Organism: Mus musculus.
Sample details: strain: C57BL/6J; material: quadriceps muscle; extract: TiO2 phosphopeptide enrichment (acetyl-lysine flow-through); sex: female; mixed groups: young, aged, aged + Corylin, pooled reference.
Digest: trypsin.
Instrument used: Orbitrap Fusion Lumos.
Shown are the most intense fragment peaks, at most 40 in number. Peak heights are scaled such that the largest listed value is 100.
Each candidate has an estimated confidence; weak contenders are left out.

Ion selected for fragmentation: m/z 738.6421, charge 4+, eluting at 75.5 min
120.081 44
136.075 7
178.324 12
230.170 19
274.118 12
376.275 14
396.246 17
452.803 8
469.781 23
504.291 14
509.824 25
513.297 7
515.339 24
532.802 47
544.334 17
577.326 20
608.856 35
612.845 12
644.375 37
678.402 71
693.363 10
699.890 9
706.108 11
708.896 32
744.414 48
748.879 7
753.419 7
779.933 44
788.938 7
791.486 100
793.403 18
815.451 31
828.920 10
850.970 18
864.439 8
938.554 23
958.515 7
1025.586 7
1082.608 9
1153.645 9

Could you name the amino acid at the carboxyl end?
Lysine, symbol K.

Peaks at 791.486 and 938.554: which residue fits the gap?
Taking the difference yields 147.068, in agreement with phenylalanine (F), residue mass 147.068.

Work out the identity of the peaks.
376.275 is y1 +K[+229.1629]; 452.803 is y5²⁺; 509.824 is y7²⁺ +GG; 693.363 is y10²⁺ +AES[+79.9663]; 793.403 is y12²⁺ +AE; 828.920 is y13²⁺ +A; 864.439 is y14²⁺ +A; 515.339 is b3 +[+229.1629]-TLA; 678.402 is b4 +Y; 791.486 is b5 +L; 938.554 is b6 +F; 1025.586 is b7 +S; 1082.608 is b8 +G; 1153.645 is b9 +A; 544.334 is y8-H3PO4²⁺; 608.856 is y9-H3PO4²⁺; 644.375 is y10-H3PO4²⁺; 708.896 is y11-H3PO4²⁺; 748.879 is y11-H2O²⁺; 744.414 is y12-H3PO4²⁺; 779.933 is y13-H3PO4²⁺; 815.451 is y14-H3PO4²⁺; 850.970 is y15-H3PO4²⁺; 958.515 is y18-H3PO4²⁺; 120.081 is immonium F; 136.075 is immonium Y; 230.170 is tag ion

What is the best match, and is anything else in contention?
[+229.1629]-TLAYLFSGAAAAAEAES[+79.9663]GGGGGK[+229.1629]K[+229.1629]
Estimated probability: 0.99

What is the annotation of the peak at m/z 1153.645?
The peak at m/z 1153.645 is assigned to b9, which represents the first 9 residues (TLAYLFSGA), charge 1+.

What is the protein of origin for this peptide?
Myosin-1 (Myh1, Q5SX40), residues 619 to 642.